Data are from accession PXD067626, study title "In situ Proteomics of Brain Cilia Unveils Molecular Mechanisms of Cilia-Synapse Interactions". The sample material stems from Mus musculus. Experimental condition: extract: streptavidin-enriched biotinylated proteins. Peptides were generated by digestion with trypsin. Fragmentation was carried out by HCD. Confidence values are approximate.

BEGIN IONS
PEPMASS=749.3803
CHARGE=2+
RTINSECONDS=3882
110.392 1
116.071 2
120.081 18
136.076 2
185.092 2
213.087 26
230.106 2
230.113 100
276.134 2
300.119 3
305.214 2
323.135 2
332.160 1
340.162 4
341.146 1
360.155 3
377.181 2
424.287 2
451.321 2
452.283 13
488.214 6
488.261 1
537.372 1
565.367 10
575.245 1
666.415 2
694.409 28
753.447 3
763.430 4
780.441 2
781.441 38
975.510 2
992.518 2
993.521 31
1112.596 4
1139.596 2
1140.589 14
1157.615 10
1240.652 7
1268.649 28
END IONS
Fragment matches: 230.113 is y2 +PN | 452.283 is b1 +(+304.21)-F | 565.367 is b2 +L | 694.409 is b3 +E | 781.441 is b4 +S | 993.521 is b6 +PD | 1140.589 is b7 +F | 1268.649 is b8 +Q | 213.087 is y2-NH3 | 340.162 is y3-H2O | 341.146 is y3-NH3 | 488.214 is y4-NH3 | 763.430 is b4-H2O | 975.510 is b6-H2O | 424.287 is a1 | 537.372 is a2 | 666.415 is a3 | 753.447 is a4 | 1112.596 is a7 | 1240.652 is a8 | 185.092 is int(SP) | 276.134 is int(FQ) | 300.119 is int(SPD) | 360.155 is int(PDF) | 120.081 is Imm-F | 305.214 is whole tag
Matches: {"(+304.21)-FLESPDFQPN": "99%"}
Monoisotopic mass: 1496.7472 Da
Matched intensity: 92%
Backbone bonds with an ion: 7 of 9
Neutral mass: 1496.746 Da
Specificity: one end was not made by the enzyme